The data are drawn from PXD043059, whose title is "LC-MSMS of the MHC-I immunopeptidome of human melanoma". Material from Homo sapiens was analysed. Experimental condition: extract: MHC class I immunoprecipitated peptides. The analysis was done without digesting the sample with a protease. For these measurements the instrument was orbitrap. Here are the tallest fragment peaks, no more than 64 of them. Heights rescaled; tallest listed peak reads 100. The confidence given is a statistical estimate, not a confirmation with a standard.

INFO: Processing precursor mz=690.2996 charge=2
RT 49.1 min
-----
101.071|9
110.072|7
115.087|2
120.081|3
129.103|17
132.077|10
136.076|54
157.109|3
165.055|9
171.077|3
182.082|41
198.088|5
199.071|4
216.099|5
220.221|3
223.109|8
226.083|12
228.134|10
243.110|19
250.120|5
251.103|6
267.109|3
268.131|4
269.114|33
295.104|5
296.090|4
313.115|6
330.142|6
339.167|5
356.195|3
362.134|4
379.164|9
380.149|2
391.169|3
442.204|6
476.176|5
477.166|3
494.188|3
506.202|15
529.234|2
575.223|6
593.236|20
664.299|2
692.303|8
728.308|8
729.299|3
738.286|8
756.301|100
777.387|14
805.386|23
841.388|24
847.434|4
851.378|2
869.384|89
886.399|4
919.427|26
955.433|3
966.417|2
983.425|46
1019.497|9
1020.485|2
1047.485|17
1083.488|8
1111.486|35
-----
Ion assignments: 182.082 -> y1, 269.114 -> y2, 506.202 -> b4, 593.236 -> b5, 756.301 -> b6, 869.384 -> b7, 983.425 -> b8, 1111.486 -> b9, 251.103 -> y2-H2O, 379.164 -> y3-H2O, 380.149 -> y3-NH3, 494.188 -> y4-NH3, 442.204 -> b4-CH4SO, 529.234 -> b5-CH4SO, 575.223 -> b5-H2O, 692.303 -> b6-CH4SO, 738.286 -> b6-H2O, 805.386 -> b7-CH4SO, 851.378 -> b7-H2O, 919.427 -> b8-CH4SO, 1047.485 -> b9-CH4SO, 728.308 -> a6, 841.388 -> a7, 955.433 -> a8, 1083.488 -> a9, 198.088 -> int QS-H2O, 216.099 -> int QS, 228.134 -> int LN, 243.110 -> int NQ, 330.142 -> int NQS, 356.195 -> int LNQ, 101.071 -> imm. Q, 136.076 -> imm. Y
Suggested sequence: RSM[Oxidation]DSYLNQSY, near certain
Molecular formula: C57H86N16O22S
Calculated mass: 1378.5823 Da
Precursor error: +1.7 ppm
Share of listed intensity explained: 79%
Bonds covered: 7 of 10
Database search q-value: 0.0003
Neutral mass: 1378.585 Da
Stretches of unproven order: R1-D4